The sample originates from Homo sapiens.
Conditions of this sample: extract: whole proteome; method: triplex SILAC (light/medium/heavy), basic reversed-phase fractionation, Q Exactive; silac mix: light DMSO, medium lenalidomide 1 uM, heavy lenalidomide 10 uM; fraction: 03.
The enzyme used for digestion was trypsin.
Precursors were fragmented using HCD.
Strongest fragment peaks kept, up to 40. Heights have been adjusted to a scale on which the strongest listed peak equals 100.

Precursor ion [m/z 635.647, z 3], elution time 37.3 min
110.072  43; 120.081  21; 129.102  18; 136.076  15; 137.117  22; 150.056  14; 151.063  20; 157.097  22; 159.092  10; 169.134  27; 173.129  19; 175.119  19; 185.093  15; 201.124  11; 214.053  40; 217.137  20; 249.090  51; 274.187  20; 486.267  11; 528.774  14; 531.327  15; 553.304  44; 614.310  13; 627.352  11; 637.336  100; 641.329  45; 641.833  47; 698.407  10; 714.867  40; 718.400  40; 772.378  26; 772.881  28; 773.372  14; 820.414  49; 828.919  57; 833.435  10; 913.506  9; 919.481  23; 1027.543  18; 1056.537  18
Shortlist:
#1 TM(+15.99)LDFPQHVSSDKEVR, probability 0.99
PTMs: oxidation on M2; Elemental formula: C81H129N23O28S; Measured neutral mass: 1903.919 Da; Order not fixed by the main ion series: T1-M2, P6-Q7, S10-D12, K13-E14
Ions assigned:
y14(2+): 828.92
b2: 249.09
y7: 820.41
y11(2+) M+1: 641.83
y11(2+): 641.33
immonium H: 110.07
y12(2+): 714.87
y13(2+) M+1: 772.88
y13(2+): 772.38
y8: 919.48
immonium F: 120.08
y2: 274.19
y1: 175.12
y9: 1056.54
y4: 531.33
b2-CH4SO: 185.09
y9(2+): 528.77
precursor-CH4SO(3+): 614.31